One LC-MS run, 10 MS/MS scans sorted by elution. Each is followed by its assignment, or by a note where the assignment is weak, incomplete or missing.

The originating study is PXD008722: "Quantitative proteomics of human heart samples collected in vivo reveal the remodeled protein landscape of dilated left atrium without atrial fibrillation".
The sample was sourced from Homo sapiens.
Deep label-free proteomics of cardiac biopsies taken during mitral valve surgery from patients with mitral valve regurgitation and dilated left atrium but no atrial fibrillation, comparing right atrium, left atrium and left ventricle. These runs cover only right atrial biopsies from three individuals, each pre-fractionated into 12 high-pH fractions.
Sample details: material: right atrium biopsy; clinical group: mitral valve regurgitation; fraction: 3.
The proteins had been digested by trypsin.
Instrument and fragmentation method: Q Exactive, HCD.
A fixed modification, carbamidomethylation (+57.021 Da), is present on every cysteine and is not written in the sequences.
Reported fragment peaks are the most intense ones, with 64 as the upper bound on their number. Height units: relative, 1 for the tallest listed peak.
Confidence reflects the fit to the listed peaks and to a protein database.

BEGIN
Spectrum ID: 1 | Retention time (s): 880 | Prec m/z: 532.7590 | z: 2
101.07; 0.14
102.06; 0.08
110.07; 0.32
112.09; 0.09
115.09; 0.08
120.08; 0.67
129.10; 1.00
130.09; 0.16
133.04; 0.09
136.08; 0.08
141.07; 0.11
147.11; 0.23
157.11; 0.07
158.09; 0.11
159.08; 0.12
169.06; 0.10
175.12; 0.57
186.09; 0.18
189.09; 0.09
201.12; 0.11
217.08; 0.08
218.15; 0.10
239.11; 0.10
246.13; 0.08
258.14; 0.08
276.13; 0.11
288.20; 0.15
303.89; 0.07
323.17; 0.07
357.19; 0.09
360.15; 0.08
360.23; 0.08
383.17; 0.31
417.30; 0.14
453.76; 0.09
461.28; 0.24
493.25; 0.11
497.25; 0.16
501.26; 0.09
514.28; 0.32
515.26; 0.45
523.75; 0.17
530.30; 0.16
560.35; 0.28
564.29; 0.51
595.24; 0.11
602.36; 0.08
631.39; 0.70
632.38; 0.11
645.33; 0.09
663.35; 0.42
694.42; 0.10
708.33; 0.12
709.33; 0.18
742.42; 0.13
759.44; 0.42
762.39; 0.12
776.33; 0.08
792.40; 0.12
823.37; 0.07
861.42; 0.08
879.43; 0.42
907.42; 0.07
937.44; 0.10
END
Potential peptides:
* ANSEVAQW[Trp->Kynurenin]R (confidence 0.90)
Mods: oxidation to kynurenine on W8
Theoretical neutral mass: 1063.5047 Da
Backbone bonds with an ion: 6 of 8
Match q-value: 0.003
Residues whose order the peaks leave open: A1-N2, Q7-W8
Labelled peaks: 101.07 = Q immonium | 102.06 = E immonium | 112.09 = R-17 immonium | 157.11 = y1-18 | 158.09 = a2 | 169.06 = b2-17 | 175.12 = y1 | 186.09 = b2 | 493.25 = y3 | 523.75 = precursor-18^2 | 564.29 = y4 | 663.35 = y5 | 792.40 = y6 | 861.42 = y7-18 | 879.43 = y7

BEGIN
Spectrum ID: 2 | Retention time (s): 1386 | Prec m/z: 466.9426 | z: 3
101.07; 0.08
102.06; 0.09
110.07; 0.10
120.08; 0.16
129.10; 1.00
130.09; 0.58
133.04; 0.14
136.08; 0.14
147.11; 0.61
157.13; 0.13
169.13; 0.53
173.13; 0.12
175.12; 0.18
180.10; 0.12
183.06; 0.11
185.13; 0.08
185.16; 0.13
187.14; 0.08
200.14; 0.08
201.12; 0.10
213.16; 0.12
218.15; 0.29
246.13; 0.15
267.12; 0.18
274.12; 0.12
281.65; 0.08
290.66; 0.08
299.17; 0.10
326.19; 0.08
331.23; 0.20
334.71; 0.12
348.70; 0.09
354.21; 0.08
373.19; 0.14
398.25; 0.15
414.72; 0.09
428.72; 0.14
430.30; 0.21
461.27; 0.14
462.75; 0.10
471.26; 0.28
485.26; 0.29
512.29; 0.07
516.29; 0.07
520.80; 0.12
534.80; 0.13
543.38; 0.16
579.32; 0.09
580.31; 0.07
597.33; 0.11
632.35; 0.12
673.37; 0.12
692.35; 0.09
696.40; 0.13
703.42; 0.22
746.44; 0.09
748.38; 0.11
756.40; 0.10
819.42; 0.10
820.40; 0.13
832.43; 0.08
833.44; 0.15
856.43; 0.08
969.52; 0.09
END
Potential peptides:
* QKQ[Deamidated]LEDILVLAK (confidence 0.35)
* Q[Deamidated]KQLEDILVLAK (confidence 0.10)
Localization is not certain.
Labelled peaks (first sequence): 101.07 = a1 | 102.06 = E immonium | 120.08 = b2-18^2 | 129.10 = y1-18 | 130.09 = y1-17 | 147.11 = y1 | 200.14 = y2-18 | 201.12 = y2-17 | 218.15 = y2 | 331.23 = y3 | 428.72 = b7^2 | 430.30 = y4 | 461.27 = precursor-17^3 | 485.26 = b8^2 | 534.80 = b9^2 | 543.38 = y5 | 856.43 = b7 | 969.52 = b8

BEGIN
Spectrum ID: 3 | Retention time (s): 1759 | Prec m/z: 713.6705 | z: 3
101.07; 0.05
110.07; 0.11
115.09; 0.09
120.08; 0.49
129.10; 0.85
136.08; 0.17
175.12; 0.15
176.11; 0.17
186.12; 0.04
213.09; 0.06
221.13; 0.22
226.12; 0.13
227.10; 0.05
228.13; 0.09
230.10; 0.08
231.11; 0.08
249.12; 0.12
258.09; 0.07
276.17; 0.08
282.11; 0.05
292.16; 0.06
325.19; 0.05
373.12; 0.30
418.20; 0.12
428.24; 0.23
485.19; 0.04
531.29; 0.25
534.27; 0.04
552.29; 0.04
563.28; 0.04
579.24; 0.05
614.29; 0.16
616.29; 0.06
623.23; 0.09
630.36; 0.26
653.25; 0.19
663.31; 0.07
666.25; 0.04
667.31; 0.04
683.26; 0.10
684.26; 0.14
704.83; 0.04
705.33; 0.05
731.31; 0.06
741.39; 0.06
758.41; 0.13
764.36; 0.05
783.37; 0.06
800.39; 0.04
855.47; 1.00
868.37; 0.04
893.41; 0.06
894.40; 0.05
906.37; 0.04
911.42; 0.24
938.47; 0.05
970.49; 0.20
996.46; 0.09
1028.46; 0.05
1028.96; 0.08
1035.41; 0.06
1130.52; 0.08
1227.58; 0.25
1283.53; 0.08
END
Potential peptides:
* FTEGKGYQPCDPQVIQDR as its M+1 isotope (confidence 0.99)
Mods: only the fixed ones
Theoretical neutral mass: 2136.9899 Da
Backbone bonds with an ion: 12 of 17
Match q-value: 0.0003
Residues whose order the peaks leave open: F1-T2, E3-K5, G6-Y7, Q16-D17
Labelled peaks: 101.07 = Q immonium | 120.08 = F immonium | 136.08 = Y immonium | 175.12 = y1 | 186.12 = internal-GK | 213.09 = internal-DP | 221.13 = a2 | 226.12 = internal-QP | 228.13 = internal-QV | 230.10 = internal-PC-28 | 231.11 = b2-18 | 249.12 = b2 | 258.09 = internal-PC | 325.19 = internal-PQV | 373.12 = internal-PCD | 418.20 = y3 | 428.24 = y7^2 | 531.29 = y4 | 563.28 = b5 | 614.29 = y10^2 | 630.36 = y5 | 741.39 = y6-17 | 758.41 = y6 | 783.37 = b7 | 855.47 = y7 | 893.41 = b8-18 | 894.40 = b8-17 | 911.42 = b8 | 970.49 = y8 | 1130.52 = y9 | 1227.58 = y10 | 1283.53 = b11

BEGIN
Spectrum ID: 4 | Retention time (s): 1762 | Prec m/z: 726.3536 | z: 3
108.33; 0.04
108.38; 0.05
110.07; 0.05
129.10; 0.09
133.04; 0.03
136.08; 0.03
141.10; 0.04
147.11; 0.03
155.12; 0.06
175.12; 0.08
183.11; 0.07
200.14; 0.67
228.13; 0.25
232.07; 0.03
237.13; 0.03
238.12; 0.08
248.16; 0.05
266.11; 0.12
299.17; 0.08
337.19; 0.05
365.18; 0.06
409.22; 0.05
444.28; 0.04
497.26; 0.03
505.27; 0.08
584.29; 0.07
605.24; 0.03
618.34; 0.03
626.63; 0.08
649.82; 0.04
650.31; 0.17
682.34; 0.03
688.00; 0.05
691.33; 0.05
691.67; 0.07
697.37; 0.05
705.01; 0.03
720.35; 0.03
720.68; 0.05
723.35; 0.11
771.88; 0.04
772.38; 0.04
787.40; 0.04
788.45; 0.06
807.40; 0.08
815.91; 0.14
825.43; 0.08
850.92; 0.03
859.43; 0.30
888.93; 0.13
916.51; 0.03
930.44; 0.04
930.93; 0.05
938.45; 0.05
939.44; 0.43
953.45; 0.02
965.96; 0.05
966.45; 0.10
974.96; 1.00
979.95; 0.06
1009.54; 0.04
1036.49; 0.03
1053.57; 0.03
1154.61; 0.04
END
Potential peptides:
* NIACSGKFSSDRTITEYAR as its M+1 isotope (confidence 0.99)
Mods: only the fixed ones
Theoretical neutral mass: 2175.0379 Da
Backbone bonds with an ion: 12 of 18
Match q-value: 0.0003
Residues whose order the peaks leave open: S9-D11, R12-E16
Labelled peaks: 133.04 = C(cam) immonium | 136.08 = Y immonium | 175.12 = y1 | 200.14 = a2 | 228.13 = b2 | 232.07 = internal-AC | 299.17 = b3 | 409.22 = y3 | 505.27 = y8^2 | 626.63 = y16^3 | 649.82 = y11^2 | 650.31 = y17^3 | 688.00 = y18^3 | 720.35 = precursor-17^3 | 720.68 = precursor-17^3 isotope | 723.35 = y12^2 | 787.40 = y13^2 | 807.40 = y14-17^2 | 815.91 = y14^2 | 850.92 = y15-17^2 | 859.43 = y15^2 | 930.44 = y16-18^2 | 930.93 = y16-17^2 | 939.44 = y16^2 | 965.96 = b17^2 | 966.45 = y17-17^2 | 974.96 = y17^2 | 1009.54 = y8

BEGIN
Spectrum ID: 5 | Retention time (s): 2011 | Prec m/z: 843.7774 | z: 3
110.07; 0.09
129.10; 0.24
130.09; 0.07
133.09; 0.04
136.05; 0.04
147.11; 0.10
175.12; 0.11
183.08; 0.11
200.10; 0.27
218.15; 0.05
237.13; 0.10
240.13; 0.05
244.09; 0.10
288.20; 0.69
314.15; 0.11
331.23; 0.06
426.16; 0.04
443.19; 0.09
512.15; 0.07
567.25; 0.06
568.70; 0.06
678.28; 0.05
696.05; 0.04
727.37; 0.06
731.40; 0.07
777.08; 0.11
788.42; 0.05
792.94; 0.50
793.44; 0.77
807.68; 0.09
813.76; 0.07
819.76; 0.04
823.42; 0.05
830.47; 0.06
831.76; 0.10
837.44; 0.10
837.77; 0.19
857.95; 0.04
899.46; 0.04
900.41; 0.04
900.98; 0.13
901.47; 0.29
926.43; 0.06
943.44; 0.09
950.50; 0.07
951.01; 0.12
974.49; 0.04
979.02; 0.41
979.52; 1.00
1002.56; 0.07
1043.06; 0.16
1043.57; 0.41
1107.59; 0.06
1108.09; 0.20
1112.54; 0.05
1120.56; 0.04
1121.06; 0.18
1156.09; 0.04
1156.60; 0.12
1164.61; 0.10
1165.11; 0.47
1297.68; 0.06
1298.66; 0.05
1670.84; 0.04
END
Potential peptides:
* AQNEKGVSEPRETVTAVTVQDLR as its M+2 isotope (confidence 0.99)
Mods: none
Theoretical neutral mass: 2526.3038 Da
Backbone bonds with an ion: 12 of 22
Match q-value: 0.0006
Residues whose order the peaks leave open: A1-Q2, S8-E9, P10-V14, T15-A16, T18-D21
Labelled peaks: 175.12 = y1 | 183.08 = b2-17 | 200.10 = b2 | 288.20 = y2 | 314.15 = b3 | 426.16 = b4-17 | 443.19 = b4 | 727.37 = b7 | 731.40 = y6 | 792.94 = y14^2 | 793.44 = y14^2 isotope | 830.47 = y7 | 900.98 = y16^2 | 901.47 = y16^2 isotope | 926.43 = b9-17 | 943.44 = b9 | 950.50 = y17^2 | 951.01 = y17^2 isotope | 979.02 = y18^2 | 979.52 = y18^2 isotope | 1002.56 = y9 | 1043.06 = y19^2 | 1043.57 = y19^2 isotope | 1107.59 = y20^2 | 1108.09 = y20^2 isotope | 1120.56 = b21^2 | 1121.06 = b21^2 isotope | 1156.09 = y21-17^2 | 1156.60 = y21-17^2 isotope | 1164.61 = y21^2 | 1165.11 = y21^2 isotope

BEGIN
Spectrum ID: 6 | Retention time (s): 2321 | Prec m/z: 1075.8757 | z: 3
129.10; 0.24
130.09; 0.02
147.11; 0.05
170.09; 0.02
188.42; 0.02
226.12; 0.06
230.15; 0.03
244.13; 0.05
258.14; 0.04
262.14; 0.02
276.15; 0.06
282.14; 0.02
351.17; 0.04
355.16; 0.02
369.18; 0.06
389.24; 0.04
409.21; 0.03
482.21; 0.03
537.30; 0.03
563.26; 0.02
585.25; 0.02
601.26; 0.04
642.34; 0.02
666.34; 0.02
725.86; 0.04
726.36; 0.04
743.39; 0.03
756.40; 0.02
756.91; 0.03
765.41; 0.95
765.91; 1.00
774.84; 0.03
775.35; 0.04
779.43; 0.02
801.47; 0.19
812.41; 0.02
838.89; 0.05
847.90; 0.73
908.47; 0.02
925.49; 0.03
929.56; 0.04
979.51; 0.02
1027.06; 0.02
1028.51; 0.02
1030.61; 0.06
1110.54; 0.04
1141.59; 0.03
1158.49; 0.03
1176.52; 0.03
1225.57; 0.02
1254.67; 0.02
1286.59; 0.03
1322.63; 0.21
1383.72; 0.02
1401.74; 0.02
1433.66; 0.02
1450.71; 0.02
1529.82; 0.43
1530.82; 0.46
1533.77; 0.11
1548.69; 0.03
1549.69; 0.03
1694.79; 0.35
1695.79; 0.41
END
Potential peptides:
* LSGEAYGFVARIDGSGN[Deamidated]FQVLLSDRYFNK as its M+1 isotope (confidence 0.25)
* LSGEAYGFVARIDGSGNFQVLLSDRYFN[Deamidated]K as its M+1 isotope (confidence 0.20)
Labelled peaks (first sequence): 129.10 = y1-18 | 130.09 = y1-17 | 147.11 = y1 | 230.15 = a3 | 244.13 = y2-17 | 258.14 = b3 | 369.18 = b4-18 | 756.40 = y12-18^2 | 756.91 = y12-17^2 | 765.41 = y12^2 | 765.91 = y12^2 isotope | 1028.51 = y18-18^2 | 1254.67 = y10 | 1529.82 = y12 | 1530.82 = y12 isotope | 1695.79 = b17

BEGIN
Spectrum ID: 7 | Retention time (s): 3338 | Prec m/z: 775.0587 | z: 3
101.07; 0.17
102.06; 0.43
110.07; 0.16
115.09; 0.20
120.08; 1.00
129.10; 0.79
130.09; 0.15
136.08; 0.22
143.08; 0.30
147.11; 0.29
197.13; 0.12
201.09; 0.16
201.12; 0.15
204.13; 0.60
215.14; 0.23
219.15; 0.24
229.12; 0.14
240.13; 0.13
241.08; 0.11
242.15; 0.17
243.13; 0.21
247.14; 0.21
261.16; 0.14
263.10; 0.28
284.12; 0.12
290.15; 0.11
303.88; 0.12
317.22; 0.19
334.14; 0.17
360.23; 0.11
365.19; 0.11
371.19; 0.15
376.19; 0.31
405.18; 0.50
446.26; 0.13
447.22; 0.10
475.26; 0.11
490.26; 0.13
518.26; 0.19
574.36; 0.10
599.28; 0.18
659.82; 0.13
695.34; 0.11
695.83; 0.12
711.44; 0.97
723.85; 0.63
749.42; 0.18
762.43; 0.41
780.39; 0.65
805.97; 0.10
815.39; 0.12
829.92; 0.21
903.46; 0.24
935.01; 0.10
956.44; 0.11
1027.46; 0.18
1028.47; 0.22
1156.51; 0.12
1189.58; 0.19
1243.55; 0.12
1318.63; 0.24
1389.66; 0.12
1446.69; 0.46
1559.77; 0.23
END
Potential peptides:
* AAFDIFVLGAED[Dehydrated]GCISTKELGK (confidence 0.85)
Mods: dehydration on D12
Theoretical neutral mass: 2322.1566 Da
Backbone bonds with an ion: 16 of 21
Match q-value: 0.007
Residues whose order the peaks leave open: D12-I15, S16-T17
Labelled peaks: 102.06 = E immonium | 115.09 = a2 | 120.08 = F immonium | 129.10 = y1-18 | 130.09 = y1-17 | 143.08 = b2 | 147.11 = y1 | 201.09 = internal-AE | 201.12 = internal-IS | 204.13 = y2 | 215.14 = internal-EL-28 | 219.15 = internal-FV-28 | 229.12 = internal-DI | 242.15 = internal-LGA | 243.13 = internal-EL | 247.14 = internal-FV | 261.16 = internal-IF | 263.10 = internal-FD | 290.15 = b3 | 317.22 = y3 | 334.14 = internal-AFD | 360.23 = internal-IFV | 371.19 = internal-LGAE | 376.19 = internal-FDI | 405.18 = b4 | 446.26 = y4 | 447.22 = internal-AFDI | 475.26 = internal-DIFV | 490.26 = a5 | 518.26 = b5 | 574.36 = y5 | 659.82 = y12^2 | 695.34 = y13^2 | 695.83 = y13^2 isotope | 723.85 = y14^2 | 762.43 = y7 | 780.39 = y15^2 | 829.92 = y16^2 | 903.46 = y17^2 | 1189.58 = y11 | 1318.63 = y12 | 1389.66 = y13 | 1446.69 = y14 | 1559.77 = y15

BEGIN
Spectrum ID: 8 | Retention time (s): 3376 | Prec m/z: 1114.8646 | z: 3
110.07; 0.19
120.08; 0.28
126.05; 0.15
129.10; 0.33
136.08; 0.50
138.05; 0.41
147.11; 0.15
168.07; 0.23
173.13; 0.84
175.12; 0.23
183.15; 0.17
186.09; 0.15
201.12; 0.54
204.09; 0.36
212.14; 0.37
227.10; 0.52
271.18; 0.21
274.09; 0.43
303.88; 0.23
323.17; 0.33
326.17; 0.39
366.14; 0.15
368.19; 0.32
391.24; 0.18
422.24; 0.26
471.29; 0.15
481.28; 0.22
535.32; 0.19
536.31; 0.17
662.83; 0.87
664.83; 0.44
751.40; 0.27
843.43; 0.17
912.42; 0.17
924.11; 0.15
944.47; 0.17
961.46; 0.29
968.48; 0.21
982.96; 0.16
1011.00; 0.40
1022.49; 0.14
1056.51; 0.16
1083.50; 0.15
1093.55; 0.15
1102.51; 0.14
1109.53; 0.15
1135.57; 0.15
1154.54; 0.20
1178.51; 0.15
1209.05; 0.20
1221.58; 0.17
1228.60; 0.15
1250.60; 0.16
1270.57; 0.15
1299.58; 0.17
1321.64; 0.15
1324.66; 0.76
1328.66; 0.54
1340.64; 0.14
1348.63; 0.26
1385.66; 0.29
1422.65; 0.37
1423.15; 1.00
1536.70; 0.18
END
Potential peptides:
* TVAGGLPGAGLFGPKN[Deamidated]DLEDYDADSDFEVLMK (confidence 0.45)
Labelled peaks: 120.08 = F immonium | 129.10 = y1-18 | 136.08 = Y immonium | 147.11 = y1 | 173.13 = a2 | 186.09 = internal-AGG | 201.12 = b2 | 368.19 = b5-18 | 391.24 = y3 | 481.28 = b6-18 | 968.48 = y8 | 1083.50 = y9 | 1154.54 = y10 | 1422.65 = y26^2 | 1423.15 = y26^2 isotope

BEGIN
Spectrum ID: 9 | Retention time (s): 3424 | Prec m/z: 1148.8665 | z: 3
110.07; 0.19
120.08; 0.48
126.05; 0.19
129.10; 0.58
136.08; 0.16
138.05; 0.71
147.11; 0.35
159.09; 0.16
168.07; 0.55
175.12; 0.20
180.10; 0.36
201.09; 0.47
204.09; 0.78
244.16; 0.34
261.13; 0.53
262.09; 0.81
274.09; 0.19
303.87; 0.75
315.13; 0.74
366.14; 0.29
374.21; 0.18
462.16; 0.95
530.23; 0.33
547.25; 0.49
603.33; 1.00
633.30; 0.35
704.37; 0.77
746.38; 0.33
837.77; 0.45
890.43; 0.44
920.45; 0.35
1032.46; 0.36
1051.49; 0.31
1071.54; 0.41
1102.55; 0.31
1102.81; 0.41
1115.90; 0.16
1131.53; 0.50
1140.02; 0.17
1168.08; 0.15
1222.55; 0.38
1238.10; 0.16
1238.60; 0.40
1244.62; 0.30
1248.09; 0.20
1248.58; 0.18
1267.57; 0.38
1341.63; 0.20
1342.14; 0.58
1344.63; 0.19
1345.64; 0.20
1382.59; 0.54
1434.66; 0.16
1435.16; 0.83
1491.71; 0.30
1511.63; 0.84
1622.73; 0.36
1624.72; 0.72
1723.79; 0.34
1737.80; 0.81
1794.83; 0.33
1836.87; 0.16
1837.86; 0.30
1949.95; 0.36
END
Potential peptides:
* AENM[Oxidation]LGESTCAAELLVLLEDTDMTDTPCKAK as its M+2 isotope (confidence 0.99)
Mods: oxidation on M4
Theoretical neutral mass: 3441.5660 Da
Backbone bonds with an ion: 17 of 30
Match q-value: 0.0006
Residues whose order the peaks leave open: A1-E2, G6-E7, S8-L14, T21-D22, T24-D25, P27-A30
Labelled peaks: 129.10 = y1-18 | 147.11 = y1 | 201.09 = b2 | 315.13 = b3 | 462.16 = b4 | 603.33 = y5 | 704.37 = y6 | 920.45 = y8 | 1051.49 = y9 | 1238.60 = y22-18^2 | 1267.57 = y11 | 1341.63 = y24^2 | 1342.14 = y24^2 isotope | 1382.59 = y12 | 1434.66 = y26^2 | 1435.16 = y26^2 isotope | 1511.63 = y13 | 1624.72 = y14 | 1737.80 = y15 | 1836.87 = y16 | 1949.95 = y17

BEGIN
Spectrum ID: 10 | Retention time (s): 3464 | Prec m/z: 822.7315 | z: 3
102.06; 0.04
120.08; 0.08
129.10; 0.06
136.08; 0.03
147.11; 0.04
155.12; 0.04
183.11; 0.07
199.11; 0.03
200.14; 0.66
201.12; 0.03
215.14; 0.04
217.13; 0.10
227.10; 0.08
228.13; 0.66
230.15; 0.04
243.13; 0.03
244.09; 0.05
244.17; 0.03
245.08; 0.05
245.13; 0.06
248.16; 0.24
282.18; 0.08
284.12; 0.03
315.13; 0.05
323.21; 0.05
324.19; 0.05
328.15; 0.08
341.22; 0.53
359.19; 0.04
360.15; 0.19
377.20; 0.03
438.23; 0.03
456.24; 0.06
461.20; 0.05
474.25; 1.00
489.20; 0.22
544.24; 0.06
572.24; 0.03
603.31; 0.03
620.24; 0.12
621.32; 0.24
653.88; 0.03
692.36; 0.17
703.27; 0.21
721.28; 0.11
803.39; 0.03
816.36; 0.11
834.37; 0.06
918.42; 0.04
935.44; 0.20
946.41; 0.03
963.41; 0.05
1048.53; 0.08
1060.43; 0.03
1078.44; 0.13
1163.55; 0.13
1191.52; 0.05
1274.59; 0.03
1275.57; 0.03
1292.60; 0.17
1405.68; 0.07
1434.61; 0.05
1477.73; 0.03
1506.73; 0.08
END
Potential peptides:
* NLIPFDQMTIEDLNEAFPETK as its M+1 isotope (confidence 0.55)
* NLIPFDQ[Deamidated]MTIEDLNEAFPETK (confidence 0.30)
Either deamidation, or the instrument picked a heavier isotope.
Labelled peaks (first sequence): 102.06 = E immonium | 120.08 = F immonium | 129.10 = y1-18 | 147.11 = y1 | 199.11 = internal-PE-28 | 200.14 = a2 | 215.14 = internal-TI | 217.13 = internal-PF-28 | 227.10 = internal-PE | 228.13 = b2 | 230.15 = y2-18 | 243.13 = internal-IE | 244.09 = internal-DQ | 245.08 = internal-ED | 245.13 = internal-PF | 248.16 = y2 | 315.13 = internal-NEA | 323.21 = b3-18 | 324.19 = b3-17 | 328.15 = internal-PET | 341.22 = b3 | 359.19 = y3-18 | 360.15 = internal-PFD | 377.20 = y3 | 456.24 = y4-18 | 474.25 = y4 | 603.31 = y5-18 | 621.32 = y5 | 692.36 = y6 | 803.39 = y7-18 | 918.42 = y8-17 | 935.44 = y8 | 1048.53 = y9 | 1163.55 = y10 | 1274.59 = y11-18 | 1275.57 = y11-17 | 1292.60 = y11 | 1405.68 = y12 | 1506.73 = y13